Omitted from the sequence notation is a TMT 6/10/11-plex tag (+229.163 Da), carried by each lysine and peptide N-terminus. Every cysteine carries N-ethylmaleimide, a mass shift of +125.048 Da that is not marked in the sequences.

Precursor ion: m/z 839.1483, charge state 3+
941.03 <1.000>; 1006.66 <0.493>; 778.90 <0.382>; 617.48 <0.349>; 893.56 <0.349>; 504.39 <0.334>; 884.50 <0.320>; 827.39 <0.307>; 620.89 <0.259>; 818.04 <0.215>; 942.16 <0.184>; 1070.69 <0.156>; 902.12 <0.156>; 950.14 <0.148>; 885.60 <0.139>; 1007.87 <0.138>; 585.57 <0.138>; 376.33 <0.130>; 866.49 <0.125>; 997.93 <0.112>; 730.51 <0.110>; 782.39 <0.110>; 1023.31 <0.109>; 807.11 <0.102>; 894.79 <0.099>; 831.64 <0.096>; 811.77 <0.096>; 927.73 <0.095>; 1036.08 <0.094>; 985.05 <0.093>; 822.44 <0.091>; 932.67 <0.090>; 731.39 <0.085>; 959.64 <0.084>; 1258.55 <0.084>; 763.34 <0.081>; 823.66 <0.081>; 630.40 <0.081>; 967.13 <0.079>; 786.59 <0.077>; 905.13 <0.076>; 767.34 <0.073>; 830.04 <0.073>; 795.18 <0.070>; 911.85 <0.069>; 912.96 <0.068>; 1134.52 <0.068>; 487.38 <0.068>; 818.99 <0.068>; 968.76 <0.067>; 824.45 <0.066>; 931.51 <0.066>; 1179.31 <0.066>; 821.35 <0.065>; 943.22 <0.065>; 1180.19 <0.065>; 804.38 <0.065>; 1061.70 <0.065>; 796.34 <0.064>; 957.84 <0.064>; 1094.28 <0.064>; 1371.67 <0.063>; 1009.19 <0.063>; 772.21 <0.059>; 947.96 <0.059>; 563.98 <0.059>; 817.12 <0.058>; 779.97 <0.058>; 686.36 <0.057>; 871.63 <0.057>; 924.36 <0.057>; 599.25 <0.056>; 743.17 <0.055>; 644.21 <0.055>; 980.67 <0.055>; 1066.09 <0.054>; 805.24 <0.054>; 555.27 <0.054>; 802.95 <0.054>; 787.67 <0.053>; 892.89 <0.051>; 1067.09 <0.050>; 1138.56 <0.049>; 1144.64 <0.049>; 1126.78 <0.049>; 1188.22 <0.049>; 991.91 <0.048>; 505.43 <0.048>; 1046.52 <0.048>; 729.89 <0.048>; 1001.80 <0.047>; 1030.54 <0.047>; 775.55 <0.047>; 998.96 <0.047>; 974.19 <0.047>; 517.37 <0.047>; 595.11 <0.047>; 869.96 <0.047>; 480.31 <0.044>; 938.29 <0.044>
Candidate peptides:
#1 VPSMSPESTLLNAQTLIQK (99%)
PTMs: only the fixed ones
Molecular formula: C105[13C]8H193N25[15N]2O34S
Theoretical neutral mass: 2514.4133 Da
Explained intensity: 35%
Bond coverage: 10 of 18
Protein match: Nesprin-2 (Syne2, Q6ZWQ0)
Organism: Mus musculus
Peaks accounted for:
| m/z | ion |
|---|---|
| 376.33 | y1 |
| 504.39 | y2 |
| 505.43 | y2+i |
| 617.48 | y3 |
| 730.51 | y4 |
| 778.90 | b13²⁺ |
| 831.64 | y5 |
| 927.73 | y15-H2O²⁺ |
| 941.03 | b16-H2O²⁺ |
| 950.14 | b16²⁺ |
| 959.64 | y6 |
| 1006.66 | b17²⁺ |
| 1030.54 | y7 |
| 1070.69 | b18²⁺ |
| 1094.28 | y18²⁺ |
| 1144.64 | y8 |
| 1258.55 | b10 |
| 1371.67 | b11 |

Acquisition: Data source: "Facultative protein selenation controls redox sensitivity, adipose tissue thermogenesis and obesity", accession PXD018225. The sample comes from Mus musculus. For digestion, trypsin was used. Instrument = LTQ Orbitrap Velos; fragmentation = CID. Low-resolution MS/MS; allow 0.5 m/z on fragment masses.